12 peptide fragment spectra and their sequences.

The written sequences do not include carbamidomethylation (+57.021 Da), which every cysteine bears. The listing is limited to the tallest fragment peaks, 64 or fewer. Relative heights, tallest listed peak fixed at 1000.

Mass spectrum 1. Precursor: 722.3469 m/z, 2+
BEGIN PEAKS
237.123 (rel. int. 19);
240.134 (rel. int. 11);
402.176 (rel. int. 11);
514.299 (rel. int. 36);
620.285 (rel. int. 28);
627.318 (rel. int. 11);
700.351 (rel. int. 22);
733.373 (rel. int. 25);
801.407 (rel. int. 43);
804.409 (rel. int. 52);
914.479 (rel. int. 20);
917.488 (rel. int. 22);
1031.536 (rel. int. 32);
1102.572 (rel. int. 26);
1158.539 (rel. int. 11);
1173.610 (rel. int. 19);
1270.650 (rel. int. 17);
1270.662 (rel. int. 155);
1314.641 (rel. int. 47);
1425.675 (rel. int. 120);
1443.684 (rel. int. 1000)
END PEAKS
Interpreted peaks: {"914.479": "y7", "1158.539": "y9", "1314.641": "y10", "1443.684": "precursor"}
Ranking:
  ERDETFYQLSR (90%)
Mods: none; Molecular formula: C62H94N18O22; Calculated monoisotopic mass: 1442.6790 Da; Precursor error: +0.2 ppm; Residues whose order the peaks leave open: D3-E4, T5-R11

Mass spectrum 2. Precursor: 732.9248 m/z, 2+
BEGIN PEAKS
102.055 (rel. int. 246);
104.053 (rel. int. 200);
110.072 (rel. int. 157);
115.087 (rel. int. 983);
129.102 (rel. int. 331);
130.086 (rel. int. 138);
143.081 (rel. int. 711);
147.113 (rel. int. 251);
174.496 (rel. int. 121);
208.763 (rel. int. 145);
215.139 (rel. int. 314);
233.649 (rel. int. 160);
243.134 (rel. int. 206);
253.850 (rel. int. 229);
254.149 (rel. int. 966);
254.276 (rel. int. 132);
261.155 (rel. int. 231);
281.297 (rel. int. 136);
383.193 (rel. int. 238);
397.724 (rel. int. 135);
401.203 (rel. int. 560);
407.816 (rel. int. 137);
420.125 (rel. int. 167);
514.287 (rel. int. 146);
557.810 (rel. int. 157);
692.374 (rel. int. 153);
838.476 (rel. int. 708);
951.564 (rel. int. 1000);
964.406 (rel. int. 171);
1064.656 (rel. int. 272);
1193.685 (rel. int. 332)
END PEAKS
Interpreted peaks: {"147.113": "y1", "838.476": "y7", "951.564": "y8", "1064.656": "y9", "1193.685": "y10", "401.203": "b4", "514.287": "b5", "129.102": "y1-H2O", "130.086": "y1-NH3", "254.149": "b3-H2O", "383.193": "b4-H2O", "215.139": "internal-TI", "243.134": "internal-IE", "102.055": "Imm-E", "110.072": "Imm-H"}
Ranking:
  GTIEIINDVHLIK (90%)
Mods: none; Molecular formula: C66H113N17O20; Calculated monoisotopic mass: 1463.8348 Da; Precursor error: +0.2 ppm; Residues whose order the peaks leave open: G1-I3, N7-I12

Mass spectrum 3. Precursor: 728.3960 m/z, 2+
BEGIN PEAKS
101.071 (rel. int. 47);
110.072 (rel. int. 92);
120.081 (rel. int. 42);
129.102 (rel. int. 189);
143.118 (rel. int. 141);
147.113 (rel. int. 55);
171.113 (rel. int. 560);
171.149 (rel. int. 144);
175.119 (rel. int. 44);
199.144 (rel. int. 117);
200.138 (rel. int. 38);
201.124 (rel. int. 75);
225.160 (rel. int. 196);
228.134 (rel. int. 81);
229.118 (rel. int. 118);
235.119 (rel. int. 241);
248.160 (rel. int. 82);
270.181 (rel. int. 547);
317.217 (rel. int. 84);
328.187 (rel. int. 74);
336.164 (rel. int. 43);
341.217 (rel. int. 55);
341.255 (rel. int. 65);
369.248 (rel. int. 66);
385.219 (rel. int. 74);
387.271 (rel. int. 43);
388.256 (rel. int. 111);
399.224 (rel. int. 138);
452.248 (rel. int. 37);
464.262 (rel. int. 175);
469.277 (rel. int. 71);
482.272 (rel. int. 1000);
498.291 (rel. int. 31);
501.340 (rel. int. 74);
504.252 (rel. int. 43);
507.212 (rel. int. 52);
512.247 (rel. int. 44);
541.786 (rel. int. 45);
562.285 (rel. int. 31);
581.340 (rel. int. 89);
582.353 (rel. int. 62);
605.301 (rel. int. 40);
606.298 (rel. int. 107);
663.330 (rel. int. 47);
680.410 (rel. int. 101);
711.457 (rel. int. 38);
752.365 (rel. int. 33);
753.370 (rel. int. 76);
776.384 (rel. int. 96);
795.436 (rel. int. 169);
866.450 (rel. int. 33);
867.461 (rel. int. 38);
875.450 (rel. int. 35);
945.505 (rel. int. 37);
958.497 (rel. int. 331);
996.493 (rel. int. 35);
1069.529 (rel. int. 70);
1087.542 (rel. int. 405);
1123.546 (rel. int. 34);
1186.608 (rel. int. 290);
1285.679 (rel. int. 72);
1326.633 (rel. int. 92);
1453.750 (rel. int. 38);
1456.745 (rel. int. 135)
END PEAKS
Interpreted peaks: {"147.113": "y1", "248.160": "y2", "385.219": "y3", "482.272": "y4", "581.340": "y5", "680.410": "y6", "795.436": "y7", "958.497": "y8", "1087.542": "y9", "1186.608": "y10", "1285.679": "y11", "171.113": "b2", "270.181": "b3", "369.248": "b4", "498.291": "b5", "776.384": "b7", "875.450": "b8", "129.102": "y1-H2O", "464.262": "y4-H2O", "1069.529": "y9-H2O", "143.118": "a2", "341.255": "a4", "171.149": "internal-VV-CO", "199.144": "internal-VV", "201.124": "internal-VE-CO", "229.118": "internal-VE", "235.119": "internal-PH", "328.187": "internal-VVE", "336.164": "internal-PHT", "399.224": "internal-AVVE", "507.212": "internal-VEYD", "110.072": "Imm-H"}
Ranking:
  VAVVEYDVVPHTK (99%)
Mods: none; Molecular formula: C67H106N16O20; Calculated monoisotopic mass: 1454.7769 Da; Precursor error: +0.4 ppm; Residues whose order the peaks leave open: V1-A2

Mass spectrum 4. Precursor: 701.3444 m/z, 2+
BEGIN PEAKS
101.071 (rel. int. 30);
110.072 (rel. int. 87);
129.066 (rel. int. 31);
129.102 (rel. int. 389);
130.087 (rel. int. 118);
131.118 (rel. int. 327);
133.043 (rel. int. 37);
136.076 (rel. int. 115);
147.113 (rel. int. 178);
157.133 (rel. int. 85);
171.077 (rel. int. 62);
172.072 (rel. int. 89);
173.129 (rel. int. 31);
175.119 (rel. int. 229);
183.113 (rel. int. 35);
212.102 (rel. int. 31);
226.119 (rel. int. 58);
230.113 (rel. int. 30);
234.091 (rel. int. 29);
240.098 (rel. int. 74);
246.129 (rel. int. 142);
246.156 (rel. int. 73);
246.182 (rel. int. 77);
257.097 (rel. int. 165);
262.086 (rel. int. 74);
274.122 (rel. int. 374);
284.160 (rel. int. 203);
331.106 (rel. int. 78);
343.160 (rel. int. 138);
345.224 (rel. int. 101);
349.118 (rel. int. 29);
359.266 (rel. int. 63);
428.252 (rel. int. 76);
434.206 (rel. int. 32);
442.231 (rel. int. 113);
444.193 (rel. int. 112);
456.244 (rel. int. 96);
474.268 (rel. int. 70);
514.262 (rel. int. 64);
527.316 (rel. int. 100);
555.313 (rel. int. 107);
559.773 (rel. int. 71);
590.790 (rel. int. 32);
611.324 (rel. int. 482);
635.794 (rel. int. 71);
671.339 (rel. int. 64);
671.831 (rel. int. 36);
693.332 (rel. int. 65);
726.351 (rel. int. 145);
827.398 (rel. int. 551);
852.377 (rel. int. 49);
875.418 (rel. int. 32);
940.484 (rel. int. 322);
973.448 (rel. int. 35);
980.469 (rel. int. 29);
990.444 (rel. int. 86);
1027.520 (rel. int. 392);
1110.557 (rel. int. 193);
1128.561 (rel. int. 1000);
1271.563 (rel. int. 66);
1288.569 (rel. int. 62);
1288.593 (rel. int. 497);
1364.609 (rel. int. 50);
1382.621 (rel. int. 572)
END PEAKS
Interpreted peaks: {"175.119": "y1", "246.156": "y2", "345.224": "y3", "474.268": "y4", "611.324": "y5", "726.351": "y6", "827.398": "y7", "940.484": "y8", "1027.520": "y9", "514.262": "y9 2+", "1128.561": "y10", "1288.593": "y11", "274.122": "b2", "1110.557": "y10-H2O", "1271.563": "y11-NH3", "635.794": "y11-H2O 2+", "444.193": "b4-H2O", "246.129": "a2", "234.091": "internal-CT-CO", "262.086": "internal-CT", "331.106": "internal-CTS-H2O", "349.118": "internal-CTS", "110.072": "Imm-H", "133.043": "Imm-C(cam)"}
Ranking:
  ICTSITDHEVAR (99%)
Mods: only the fixed ones; Molecular formula: C57H96N18O21S; Calculated monoisotopic mass: 1400.6718 Da; Precursor error: +1.7 ppm; Residues whose order the peaks leave open: none

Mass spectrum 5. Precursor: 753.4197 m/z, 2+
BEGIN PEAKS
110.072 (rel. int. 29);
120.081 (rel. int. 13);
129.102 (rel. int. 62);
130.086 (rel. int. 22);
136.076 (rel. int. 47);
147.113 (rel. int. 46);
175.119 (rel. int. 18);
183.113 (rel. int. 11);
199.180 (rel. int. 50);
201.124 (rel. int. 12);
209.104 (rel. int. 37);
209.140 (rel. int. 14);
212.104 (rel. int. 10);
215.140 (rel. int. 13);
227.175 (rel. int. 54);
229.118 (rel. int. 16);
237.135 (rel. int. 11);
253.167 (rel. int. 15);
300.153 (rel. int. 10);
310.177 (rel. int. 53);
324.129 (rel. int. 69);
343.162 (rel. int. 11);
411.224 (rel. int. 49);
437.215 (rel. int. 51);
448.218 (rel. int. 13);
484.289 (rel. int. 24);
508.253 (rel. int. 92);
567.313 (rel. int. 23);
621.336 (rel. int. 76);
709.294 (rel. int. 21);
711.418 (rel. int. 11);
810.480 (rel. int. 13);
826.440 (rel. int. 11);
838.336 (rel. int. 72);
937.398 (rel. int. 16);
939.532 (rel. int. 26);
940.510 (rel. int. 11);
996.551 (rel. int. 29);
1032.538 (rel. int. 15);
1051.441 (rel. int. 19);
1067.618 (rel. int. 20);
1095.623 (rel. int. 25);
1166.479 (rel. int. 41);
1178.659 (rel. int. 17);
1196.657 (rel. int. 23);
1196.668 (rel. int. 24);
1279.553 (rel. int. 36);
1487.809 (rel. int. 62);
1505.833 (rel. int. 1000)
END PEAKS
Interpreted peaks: {"147.113": "y1", "310.177": "y2", "411.224": "y3", "567.313": "y5", "484.289": "b4", "711.418": "b6", "810.480": "b7", "939.532": "b8", "996.551": "b9", "1095.623": "b10", "1196.668": "b11", "129.102": "y1-H2O", "130.086": "y1-NH3", "253.167": "b2-NH3", "1178.659": "b11-H2O", "1067.618": "a10", "1505.833": "precursor", "136.076": "Imm-Y"}
Ranking:
  IRVDVQVEGVTYK (99%)
Mods: none; Molecular formula: C67H112N18O21; Calculated monoisotopic mass: 1504.8249 Da; Precursor error: -0.1 ppm; Residues whose order the peaks leave open: I1-D4, V5-Q6

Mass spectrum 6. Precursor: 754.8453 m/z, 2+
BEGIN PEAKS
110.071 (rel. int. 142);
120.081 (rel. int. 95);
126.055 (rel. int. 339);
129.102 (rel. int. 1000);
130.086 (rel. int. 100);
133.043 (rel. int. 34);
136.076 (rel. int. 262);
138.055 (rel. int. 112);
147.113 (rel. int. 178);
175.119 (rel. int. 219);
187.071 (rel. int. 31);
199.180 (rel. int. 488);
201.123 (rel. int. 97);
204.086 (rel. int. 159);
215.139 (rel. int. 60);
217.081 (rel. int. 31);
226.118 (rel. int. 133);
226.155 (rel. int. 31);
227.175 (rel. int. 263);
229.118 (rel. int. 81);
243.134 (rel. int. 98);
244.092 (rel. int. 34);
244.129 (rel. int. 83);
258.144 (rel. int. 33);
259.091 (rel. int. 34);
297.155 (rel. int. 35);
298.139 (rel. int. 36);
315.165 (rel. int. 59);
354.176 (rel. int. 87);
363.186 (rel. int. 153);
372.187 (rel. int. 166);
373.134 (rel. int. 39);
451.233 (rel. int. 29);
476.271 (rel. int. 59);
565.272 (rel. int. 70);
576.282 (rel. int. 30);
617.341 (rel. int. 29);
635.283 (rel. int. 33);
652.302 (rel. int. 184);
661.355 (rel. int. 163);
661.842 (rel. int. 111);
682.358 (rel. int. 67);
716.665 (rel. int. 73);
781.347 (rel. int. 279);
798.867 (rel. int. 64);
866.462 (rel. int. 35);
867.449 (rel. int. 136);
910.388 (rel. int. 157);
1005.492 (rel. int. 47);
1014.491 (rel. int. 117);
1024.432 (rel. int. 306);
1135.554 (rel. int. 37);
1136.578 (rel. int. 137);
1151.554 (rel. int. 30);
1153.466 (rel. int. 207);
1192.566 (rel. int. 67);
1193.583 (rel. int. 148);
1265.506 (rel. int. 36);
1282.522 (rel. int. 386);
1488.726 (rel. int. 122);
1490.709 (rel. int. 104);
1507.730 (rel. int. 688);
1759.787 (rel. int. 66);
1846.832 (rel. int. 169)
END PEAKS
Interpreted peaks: {"175.119": "y1", "451.233": "y3", "565.272": "y4", "652.302": "y5", "781.347": "y6", "910.388": "y7", "1024.432": "y8", "1153.466": "y9", "1282.522": "y10", "227.175": "b2", "635.283": "y5-NH3", "199.180": "a2", "373.134": "internal-EEN", "120.081": "Imm-F"}
Ranking:
  LLEENEESNFER (99%)
Mods: none; Molecular formula: C63H97N17O26; Calculated monoisotopic mass: 1507.6791 Da; Precursor error: -2.0 ppm; Residues whose order the peaks leave open: F10-E11

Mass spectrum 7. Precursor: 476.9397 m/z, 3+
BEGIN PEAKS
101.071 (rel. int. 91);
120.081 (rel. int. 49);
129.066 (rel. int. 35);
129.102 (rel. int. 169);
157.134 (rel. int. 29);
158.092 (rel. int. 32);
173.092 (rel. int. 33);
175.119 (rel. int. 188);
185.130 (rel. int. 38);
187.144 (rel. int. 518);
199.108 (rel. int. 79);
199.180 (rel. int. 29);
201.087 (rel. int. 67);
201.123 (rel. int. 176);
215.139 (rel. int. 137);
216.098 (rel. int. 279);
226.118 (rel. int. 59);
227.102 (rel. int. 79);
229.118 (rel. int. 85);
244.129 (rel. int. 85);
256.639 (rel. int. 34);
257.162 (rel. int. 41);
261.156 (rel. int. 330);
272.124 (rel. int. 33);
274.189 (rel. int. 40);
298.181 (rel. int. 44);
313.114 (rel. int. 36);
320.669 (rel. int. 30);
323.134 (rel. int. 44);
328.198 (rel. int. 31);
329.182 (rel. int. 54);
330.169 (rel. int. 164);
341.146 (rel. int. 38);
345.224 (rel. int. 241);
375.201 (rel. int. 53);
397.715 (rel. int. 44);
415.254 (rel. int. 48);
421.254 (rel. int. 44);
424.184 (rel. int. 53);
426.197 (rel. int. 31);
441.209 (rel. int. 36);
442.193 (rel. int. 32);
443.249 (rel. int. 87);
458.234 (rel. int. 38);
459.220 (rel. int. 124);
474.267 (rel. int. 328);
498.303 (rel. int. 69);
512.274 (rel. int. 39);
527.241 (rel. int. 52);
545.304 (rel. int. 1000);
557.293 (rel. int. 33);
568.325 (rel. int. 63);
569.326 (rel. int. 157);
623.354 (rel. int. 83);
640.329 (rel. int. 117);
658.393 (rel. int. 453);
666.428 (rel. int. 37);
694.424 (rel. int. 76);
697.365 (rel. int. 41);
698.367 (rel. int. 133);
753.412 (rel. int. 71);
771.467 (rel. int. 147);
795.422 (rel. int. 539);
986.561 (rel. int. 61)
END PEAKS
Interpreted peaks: {"175.119": "y1", "274.189": "y2", "345.224": "y3", "474.267": "y4", "545.304": "y5", "658.393": "y6", "771.467": "y7", "986.561": "y9", "215.139": "b2", "330.169": "b3", "443.249": "b4", "158.092": "y1-NH3", "257.162": "y2-NH3", "328.198": "y3-NH3", "512.274": "b5-H2O", "640.329": "b6-H2O", "753.412": "b7-H2O", "187.144": "a2", "415.254": "a4", "157.134": "internal-LA-CO", "173.092": "internal-AE-CO", "185.130": "internal-LA", "201.087": "internal-AE", "201.123": "internal-IS", "216.098": "internal-SQ", "229.118": "internal-ID", "272.124": "internal-AEA", "329.182": "internal-ISQ", "101.071": "Imm-Q"}
Ranking:
  TIDISQLLAEAVR (99%)
Mods: none; Molecular formula: C62H109N17O21; Calculated monoisotopic mass: 1427.7984 Da; Precursor error: -0.8 ppm; Residues whose order the peaks leave open: T1-I2, S5-Q6

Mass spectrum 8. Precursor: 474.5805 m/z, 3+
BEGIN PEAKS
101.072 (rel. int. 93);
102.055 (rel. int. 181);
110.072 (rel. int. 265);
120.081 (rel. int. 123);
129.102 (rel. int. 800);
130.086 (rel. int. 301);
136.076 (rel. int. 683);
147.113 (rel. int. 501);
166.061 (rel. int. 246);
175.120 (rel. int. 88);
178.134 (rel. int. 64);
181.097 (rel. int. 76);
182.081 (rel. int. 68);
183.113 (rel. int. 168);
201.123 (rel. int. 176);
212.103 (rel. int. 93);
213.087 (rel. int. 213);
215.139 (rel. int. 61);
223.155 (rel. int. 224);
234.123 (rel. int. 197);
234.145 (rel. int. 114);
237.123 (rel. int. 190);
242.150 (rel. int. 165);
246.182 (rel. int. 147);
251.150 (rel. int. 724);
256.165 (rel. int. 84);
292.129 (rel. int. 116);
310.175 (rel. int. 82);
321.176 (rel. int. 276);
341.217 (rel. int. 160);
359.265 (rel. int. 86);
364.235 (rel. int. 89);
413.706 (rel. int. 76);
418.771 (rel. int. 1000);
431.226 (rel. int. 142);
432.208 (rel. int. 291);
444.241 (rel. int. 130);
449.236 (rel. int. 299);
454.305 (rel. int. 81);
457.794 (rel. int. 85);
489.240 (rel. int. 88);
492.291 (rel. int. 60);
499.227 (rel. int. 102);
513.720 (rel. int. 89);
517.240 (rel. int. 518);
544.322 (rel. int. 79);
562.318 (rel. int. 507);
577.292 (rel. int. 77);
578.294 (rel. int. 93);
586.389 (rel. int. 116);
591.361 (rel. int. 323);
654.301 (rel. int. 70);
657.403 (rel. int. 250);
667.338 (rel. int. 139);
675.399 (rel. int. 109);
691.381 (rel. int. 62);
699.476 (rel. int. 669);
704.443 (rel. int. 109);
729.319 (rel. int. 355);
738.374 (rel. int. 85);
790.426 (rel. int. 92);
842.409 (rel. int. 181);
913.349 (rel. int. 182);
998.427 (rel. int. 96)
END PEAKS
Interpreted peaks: {"147.113": "y1", "234.145": "y2", "321.176": "y3", "449.236": "y4", "562.318": "y5", "675.399": "y6", "790.426": "y7", "444.241": "y8 2+", "129.102": "y1-H2O", "130.086": "y1-NH3", "431.226": "y4-H2O", "432.208": "y4-NH3", "657.403": "y6-H2O", "517.240": "b4-H2O", "729.319": "b6-H2O", "842.409": "b7-H2O", "102.055": "a1", "101.072": "Imm-Q", "136.076": "Imm-Y"}
Ranking:
  ENKYPDILQSSK (99%)
Mods: none; Molecular formula: C62H100N16O22; Calculated monoisotopic mass: 1420.7198 Da; Precursor error: -0.1 ppm; Residues whose order the peaks leave open: E1-Y4

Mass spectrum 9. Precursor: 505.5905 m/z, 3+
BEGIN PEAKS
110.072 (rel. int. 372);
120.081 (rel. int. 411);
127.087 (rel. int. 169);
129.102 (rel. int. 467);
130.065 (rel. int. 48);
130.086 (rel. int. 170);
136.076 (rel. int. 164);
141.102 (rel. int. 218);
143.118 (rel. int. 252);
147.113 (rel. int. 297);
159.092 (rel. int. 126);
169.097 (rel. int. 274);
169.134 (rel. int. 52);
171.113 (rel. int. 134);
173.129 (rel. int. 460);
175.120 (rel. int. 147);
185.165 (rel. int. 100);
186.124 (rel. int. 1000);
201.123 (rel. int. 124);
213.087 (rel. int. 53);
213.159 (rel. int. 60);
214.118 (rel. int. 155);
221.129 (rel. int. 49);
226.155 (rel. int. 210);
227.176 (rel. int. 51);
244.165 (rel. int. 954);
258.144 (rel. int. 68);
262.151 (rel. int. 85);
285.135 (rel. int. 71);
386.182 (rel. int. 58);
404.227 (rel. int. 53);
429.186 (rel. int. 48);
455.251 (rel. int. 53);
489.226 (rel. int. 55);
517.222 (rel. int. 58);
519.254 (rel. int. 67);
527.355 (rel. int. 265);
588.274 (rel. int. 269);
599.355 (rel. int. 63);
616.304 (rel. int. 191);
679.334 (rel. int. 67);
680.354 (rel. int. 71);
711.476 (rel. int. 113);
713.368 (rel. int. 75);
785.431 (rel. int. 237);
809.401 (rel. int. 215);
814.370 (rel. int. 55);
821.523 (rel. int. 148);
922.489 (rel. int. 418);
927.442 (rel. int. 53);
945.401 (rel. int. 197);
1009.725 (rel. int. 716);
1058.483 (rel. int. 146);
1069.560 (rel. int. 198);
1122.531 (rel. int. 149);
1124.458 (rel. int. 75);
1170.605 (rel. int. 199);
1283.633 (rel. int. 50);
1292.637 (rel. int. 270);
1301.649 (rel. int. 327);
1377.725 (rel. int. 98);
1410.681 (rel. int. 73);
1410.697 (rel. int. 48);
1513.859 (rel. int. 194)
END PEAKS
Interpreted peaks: {"147.113": "y1", "244.165": "y2", "599.355": "y5", "785.431": "y6", "922.489": "y7", "1069.560": "y8", "1170.605": "y9", "1301.649": "y10", "214.118": "b2", "129.102": "y1-H2O", "130.086": "y1-NH3", "226.155": "y2-H2O", "1283.633": "y10-H2O", "186.124": "a2", "285.135": "internal-FH", "386.182": "internal-TFH", "429.186": "internal-WQN", "517.222": "internal-MTFH", "110.072": "Imm-H", "120.081": "Imm-F", "159.092": "Imm-W"}
Ranking:
  NVMTFHWQNIPK (99%)
Mods: none; Molecular formula: C70H103N19O17S; Calculated monoisotopic mass: 1513.7500 Da; Precursor error: -0.2 ppm; Residues whose order the peaks leave open: N1-V2, Q8-I10

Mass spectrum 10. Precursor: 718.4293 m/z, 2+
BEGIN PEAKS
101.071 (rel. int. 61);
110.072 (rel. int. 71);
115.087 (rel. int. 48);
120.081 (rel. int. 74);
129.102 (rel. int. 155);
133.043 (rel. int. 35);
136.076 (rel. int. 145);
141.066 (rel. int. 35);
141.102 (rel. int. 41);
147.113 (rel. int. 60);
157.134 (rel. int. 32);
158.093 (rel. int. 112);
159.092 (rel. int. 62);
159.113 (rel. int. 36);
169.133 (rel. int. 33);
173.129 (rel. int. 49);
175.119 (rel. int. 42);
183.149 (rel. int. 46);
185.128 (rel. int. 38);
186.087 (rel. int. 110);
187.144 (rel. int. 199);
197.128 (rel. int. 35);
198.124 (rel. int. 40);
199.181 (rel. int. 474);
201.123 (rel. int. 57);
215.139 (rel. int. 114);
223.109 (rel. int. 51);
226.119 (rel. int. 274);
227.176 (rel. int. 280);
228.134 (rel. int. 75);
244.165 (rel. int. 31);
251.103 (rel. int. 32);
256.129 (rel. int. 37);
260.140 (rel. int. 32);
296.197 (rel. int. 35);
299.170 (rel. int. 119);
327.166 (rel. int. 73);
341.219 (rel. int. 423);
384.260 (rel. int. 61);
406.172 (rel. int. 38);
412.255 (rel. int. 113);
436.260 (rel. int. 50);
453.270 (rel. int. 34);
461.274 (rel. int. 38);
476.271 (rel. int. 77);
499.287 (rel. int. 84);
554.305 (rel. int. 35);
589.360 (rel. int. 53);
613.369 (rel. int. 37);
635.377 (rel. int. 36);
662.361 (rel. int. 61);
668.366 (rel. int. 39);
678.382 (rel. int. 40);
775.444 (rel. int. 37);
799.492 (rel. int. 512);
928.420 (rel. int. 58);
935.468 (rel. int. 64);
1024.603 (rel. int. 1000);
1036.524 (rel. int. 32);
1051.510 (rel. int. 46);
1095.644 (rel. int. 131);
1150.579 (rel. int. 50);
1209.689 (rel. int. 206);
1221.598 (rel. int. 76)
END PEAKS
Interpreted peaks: {"147.113": "y1", "476.271": "y4", "589.360": "y5", "799.492": "y7", "1024.603": "y9", "1095.644": "y10", "1209.689": "y11", "227.176": "b2", "341.219": "b3", "412.255": "b4", "129.102": "y1-H2O", "199.181": "a2", "384.260": "a4", "158.093": "internal-NA-CO", "173.129": "internal-TV-CO", "186.087": "internal-NA", "198.124": "internal-PQ-CO", "201.123": "internal-TV", "226.119": "internal-PQ", "228.134": "internal-IN", "299.170": "internal-INA", "453.270": "internal-PIIE", "678.382": "internal-PQPIIE", "101.071": "Imm-Q"}
Ranking:
  LINAPQPIIETVK (99%)
Mods: none; Molecular formula: C66H114N16O19; Calculated monoisotopic mass: 1434.8446 Da; Precursor error: -0.4 ppm; Residues whose order the peaks leave open: P5-Q6, P7-I8, E10-V12

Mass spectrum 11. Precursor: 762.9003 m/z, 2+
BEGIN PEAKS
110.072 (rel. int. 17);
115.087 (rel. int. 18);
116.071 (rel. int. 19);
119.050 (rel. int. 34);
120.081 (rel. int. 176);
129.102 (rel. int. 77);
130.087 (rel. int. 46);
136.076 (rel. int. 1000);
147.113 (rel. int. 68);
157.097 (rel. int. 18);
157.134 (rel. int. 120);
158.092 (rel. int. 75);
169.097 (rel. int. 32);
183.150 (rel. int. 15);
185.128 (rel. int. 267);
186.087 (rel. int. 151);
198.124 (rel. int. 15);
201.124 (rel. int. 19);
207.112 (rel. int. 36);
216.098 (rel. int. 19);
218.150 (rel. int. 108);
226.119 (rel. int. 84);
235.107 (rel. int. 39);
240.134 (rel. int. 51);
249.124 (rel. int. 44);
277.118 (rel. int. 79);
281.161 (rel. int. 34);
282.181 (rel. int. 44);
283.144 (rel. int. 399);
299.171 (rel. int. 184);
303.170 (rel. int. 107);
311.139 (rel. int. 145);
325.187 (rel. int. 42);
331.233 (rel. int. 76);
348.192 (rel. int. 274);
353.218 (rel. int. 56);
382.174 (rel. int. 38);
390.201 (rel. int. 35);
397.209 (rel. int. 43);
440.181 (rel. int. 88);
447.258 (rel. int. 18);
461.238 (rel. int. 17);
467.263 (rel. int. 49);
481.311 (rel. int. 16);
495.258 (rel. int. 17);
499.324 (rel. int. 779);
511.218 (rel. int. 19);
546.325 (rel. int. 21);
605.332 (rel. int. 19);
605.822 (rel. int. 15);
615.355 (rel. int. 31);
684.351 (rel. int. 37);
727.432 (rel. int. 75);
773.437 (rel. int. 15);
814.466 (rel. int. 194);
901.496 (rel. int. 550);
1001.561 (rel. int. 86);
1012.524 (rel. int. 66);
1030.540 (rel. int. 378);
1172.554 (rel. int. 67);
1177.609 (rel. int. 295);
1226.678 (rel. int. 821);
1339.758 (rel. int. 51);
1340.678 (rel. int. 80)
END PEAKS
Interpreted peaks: {"147.113": "y1", "218.150": "y2", "331.233": "y3", "499.324": "y5", "727.432": "y7", "814.466": "y8", "901.496": "y9", "1030.540": "y10", "1177.609": "y11", "1340.678": "y12", "185.128": "b2", "348.192": "b3", "495.258": "b4", "129.102": "y1-H2O", "130.087": "y1-NH3", "201.124": "y2-NH3", "1012.524": "y10-H2O", "157.134": "a2", "467.263": "a4", "169.097": "internal-PA", "207.112": "internal-AY-CO", "235.107": "internal-AY", "249.124": "internal-FE-CO", "277.118": "internal-FE", "282.181": "internal-PAL", "283.144": "internal-YF-CO", "311.139": "internal-YF", "353.218": "internal-PALA", "382.174": "internal-AYF", "397.209": "internal-IDPA", "440.181": "internal-YFE", "511.218": "internal-AYFE", "120.081": "Imm-F", "136.076": "Imm-Y"}
Ranking:
  LAYFESSIDPALAK (99%)
Mods: none; Molecular formula: C71H109N15O22; Calculated monoisotopic mass: 1523.7872 Da; Precursor error: -0.7 ppm; Residues whose order the peaks leave open: L1-A2, I8-D9, P10-A11

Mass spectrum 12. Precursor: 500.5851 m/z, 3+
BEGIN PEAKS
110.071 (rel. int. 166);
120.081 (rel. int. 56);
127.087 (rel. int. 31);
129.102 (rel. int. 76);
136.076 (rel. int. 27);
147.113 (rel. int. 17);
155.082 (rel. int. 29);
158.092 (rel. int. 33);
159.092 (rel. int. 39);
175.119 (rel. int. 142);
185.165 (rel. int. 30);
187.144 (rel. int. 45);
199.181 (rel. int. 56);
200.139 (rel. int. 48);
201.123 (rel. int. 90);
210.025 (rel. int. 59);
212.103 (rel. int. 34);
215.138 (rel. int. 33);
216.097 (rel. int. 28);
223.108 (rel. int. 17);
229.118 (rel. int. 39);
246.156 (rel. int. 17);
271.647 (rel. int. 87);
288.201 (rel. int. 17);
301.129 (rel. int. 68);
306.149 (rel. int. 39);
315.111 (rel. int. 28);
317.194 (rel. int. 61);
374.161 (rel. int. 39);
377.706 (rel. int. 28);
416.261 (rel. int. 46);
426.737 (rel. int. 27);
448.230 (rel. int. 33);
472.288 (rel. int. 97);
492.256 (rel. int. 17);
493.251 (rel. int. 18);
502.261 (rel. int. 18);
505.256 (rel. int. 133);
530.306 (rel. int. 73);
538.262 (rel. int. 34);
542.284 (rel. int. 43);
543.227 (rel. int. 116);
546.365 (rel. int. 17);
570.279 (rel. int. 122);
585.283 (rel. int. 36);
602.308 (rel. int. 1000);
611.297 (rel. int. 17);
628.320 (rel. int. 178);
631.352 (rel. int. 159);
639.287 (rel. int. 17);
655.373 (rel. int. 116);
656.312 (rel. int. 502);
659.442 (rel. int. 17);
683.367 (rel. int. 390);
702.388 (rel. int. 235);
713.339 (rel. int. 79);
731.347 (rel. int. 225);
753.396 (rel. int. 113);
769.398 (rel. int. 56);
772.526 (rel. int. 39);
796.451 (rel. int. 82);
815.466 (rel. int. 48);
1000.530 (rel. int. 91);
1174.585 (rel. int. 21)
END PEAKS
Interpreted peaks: {"175.119": "y1", "288.201": "y2", "448.230": "y3", "505.256": "y4", "602.308": "y5", "731.347": "y6", "301.129": "b2", "543.227": "b5", "656.312": "b6", "769.398": "b7", "158.092": "y1-NH3", "585.283": "y5-NH3", "713.339": "y6-H2O", "639.287": "b6-NH3", "628.320": "a6", "127.087": "internal-PG-CO", "155.082": "internal-PG", "315.111": "internal-PGC", "110.071": "Imm-H", "136.076": "Imm-Y"}
Ranking:
  YHAGNIIEPGCIR (99%)
Mods: only the fixed ones; Molecular formula: C65H102N20O19S; Calculated monoisotopic mass: 1498.7351 Da; Precursor error: -1.1 ppm; Residues whose order the peaks leave open: Y1-H2, A3-N5

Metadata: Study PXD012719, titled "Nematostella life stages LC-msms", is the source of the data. Derived from Nematostella vectensis. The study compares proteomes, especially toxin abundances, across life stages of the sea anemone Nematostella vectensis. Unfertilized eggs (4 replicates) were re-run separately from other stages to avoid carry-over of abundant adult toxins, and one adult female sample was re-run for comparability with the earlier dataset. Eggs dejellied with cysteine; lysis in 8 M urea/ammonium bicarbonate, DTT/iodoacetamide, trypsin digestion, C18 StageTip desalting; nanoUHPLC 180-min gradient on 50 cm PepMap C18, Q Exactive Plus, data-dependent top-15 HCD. Proteins were digested with trypsin. The software merged each recognised isotope cluster into one peak at charge 1.